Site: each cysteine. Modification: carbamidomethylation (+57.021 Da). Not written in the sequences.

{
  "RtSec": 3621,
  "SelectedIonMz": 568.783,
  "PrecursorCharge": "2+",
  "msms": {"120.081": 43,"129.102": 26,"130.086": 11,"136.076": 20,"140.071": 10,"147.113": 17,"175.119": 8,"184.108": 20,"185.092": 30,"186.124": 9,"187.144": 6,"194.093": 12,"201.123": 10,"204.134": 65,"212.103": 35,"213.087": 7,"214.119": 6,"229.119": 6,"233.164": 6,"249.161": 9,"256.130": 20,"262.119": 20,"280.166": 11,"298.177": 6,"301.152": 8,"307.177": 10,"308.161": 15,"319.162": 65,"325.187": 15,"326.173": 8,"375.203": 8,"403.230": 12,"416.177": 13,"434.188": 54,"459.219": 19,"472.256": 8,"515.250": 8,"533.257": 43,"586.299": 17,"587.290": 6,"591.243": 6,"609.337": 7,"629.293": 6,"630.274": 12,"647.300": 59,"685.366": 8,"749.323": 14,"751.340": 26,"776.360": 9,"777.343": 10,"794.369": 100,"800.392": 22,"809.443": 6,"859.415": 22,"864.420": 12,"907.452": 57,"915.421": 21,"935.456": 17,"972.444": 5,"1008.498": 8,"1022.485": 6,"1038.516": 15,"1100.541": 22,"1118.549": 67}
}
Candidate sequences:
1. QTIFNVDN[Deamidated]GK 0.99
Measured neutral mass: 1135.551 Da | Order not shown by the fragments: none
Assigned peaks: imm F 120.081 | y1-H2O 129.102 | y1-NH3 130.086 | y1 147.113 | y2-H2O 186.124 | y2 204.134 | b2-H2O 212.103 | b2-NH3 213.087 | internal NV 214.119 | internal FN 262.119 | y3-H2O 301.152 | y3 319.162 | b3-H2O 325.187 | b3-NH3 326.173 | internal IFN 375.203 | y4-H2O 416.177 | y4 434.188 | b4-H2O 472.256 | y5-H2O 515.250 | y5 533.257 | b5-H2O 586.299 | y6-H2O 629.293 | y6-NH3 630.274 | y6 647.300 | b6-H2O 685.366 | y7-H2O 776.360 | y7-NH3 777.343 | y7 794.369 | b7-H2O 800.392 | y8 907.452 | b8-H2O 915.421 | b9-H2O 972.444 | y9 1008.498

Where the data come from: Conditions of this sample: organism: Cuerna striata; material: spermatostyles (pooled from several males); extract: SDS-PAGE gel slice, in-gel tryptic digest; fraction: gel slice 3. Protease for the digest: trypsin. The experiment used Orbitrap Fusion Lumos as its mass spectrometer.